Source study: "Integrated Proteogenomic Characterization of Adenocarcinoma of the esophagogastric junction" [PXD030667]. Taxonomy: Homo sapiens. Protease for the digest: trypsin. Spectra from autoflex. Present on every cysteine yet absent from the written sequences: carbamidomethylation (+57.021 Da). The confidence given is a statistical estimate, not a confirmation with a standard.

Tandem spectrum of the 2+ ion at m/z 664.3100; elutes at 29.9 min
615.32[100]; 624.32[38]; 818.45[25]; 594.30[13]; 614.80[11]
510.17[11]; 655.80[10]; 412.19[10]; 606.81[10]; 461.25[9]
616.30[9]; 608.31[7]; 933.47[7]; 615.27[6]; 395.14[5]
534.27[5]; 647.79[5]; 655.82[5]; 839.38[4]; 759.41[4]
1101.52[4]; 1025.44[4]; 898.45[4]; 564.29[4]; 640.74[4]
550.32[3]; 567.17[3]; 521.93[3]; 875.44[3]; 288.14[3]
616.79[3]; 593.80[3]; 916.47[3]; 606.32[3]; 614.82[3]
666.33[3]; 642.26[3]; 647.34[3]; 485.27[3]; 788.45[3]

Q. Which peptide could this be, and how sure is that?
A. ARS[+79.9663]DPLFSAQR, 0.99

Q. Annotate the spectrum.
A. 395.14: b3; 412.19: b4-H3PO4; 461.25: y4; 510.17: b4; 608.31: y5; 615.32: precursor-H3PO4²⁺; 655.80: precursor-NH3²⁺; 818.45: y7; 916.47: y8-NH3; 933.47: y8; 1025.44: b9

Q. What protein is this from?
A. Set1/Ash2 histone methyltransferase complex subunit ASH2 (ASH2L, Q9UBL3), residues 314 to 324.

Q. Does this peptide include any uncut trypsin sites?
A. 1 found, after R2.

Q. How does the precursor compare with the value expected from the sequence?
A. Theory gives m/z 664.3114; the error is then -2.0 ppm.